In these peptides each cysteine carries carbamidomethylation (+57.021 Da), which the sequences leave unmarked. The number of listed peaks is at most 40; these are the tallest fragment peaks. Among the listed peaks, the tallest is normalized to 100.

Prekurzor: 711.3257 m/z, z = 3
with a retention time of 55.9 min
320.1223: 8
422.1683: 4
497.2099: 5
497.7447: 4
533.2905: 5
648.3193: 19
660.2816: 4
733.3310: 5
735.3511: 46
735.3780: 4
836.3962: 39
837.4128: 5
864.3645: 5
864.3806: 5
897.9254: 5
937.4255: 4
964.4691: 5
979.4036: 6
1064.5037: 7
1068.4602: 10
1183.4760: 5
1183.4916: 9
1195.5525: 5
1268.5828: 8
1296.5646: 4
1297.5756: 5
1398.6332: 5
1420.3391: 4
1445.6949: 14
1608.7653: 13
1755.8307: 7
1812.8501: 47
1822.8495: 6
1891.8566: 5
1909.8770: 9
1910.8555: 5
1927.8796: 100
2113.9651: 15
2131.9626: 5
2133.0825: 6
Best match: GFDGFYHLMDLTSDVSEAK
Certainty: very high, 99%
Lower-ranked matches: nothing close
PTMs: none | Formula: C95H138N22O32S | Explained intensity: 79% | Protein match: Peptidase T (pepT, A0A3M7TBY1) | Precursor neutral mass: 2130.955 Da
Annotated peaks:
- 320.1223: b3
- 533.2905: y5
- 648.3193: y6
- 735.3511: y7
- 836.3962: y8
- 897.9254: y16-H2O++
- 937.4255: b8
- 1064.5037: y10
- 1068.4602: b9
- 1183.4916: b10
- 1195.5525: y11
- 1268.5828: a11
- 1296.5646: b11
- 1297.5756: b11 isotope
- 1445.6949: y13
- 1608.7653: y14
- 1755.8307: y15
- 1812.8501: y16
- 1909.8770: y17-H2O
- 1910.8555: y17-NH3
- 1927.8796: y17
- 2131.9626: prec

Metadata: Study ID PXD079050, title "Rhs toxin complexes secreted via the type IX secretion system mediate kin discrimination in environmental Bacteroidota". Sample from Chryseobacterium nematophagum. Proteins were proteolysed with trypsin. Mass spectrometer used: timsTOF HT.